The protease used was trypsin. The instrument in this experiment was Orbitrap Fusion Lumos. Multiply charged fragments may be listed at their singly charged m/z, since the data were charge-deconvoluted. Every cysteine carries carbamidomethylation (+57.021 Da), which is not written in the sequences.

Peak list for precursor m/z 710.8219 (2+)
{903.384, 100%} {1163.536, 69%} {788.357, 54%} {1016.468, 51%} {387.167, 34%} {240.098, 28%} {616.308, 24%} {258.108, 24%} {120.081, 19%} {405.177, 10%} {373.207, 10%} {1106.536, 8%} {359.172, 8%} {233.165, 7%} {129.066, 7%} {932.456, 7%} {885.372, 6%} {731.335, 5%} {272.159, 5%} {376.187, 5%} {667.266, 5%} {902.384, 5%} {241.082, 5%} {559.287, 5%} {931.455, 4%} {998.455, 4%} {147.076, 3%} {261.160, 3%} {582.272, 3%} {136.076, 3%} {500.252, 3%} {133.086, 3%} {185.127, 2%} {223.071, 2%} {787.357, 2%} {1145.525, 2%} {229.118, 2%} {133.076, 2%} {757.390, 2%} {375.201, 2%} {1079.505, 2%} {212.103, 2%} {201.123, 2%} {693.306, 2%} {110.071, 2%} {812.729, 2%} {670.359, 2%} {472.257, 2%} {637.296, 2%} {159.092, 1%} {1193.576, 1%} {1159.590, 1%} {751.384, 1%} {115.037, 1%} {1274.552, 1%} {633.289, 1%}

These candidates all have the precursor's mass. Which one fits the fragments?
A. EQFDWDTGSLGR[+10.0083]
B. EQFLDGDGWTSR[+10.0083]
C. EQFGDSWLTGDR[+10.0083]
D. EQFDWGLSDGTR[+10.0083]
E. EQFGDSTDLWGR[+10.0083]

The answer is B. The matched b and y ions number 6 for A, 14 for B, 7 for C, 6 for D and 7 for E.

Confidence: 99%
Assignments: 120.081: imm F, 159.092: imm W, 185.127: y1, 201.123: int. LD-CO, 229.118: int. LD, 233.165: int. FL-CO, 240.098: b2-H2O, 241.082: b2-NH3, 258.108: b2, 261.160: int. FL, 272.159: y2, 373.207: y3, 376.187: int. FLD, 387.167: b3-H2O, 405.177: b3, 500.252: b4-H2O, 559.287: y4, 582.272: y10 2+, 616.308: y5, 633.289: b5, 637.296: y11-H2O 2+, 731.335: y6, 788.357: y7, 885.372: y8-H2O, 903.384: y8, 998.455: y9-H2O, 1016.468: y9, 1145.525: y10-H2O, 1163.536: y10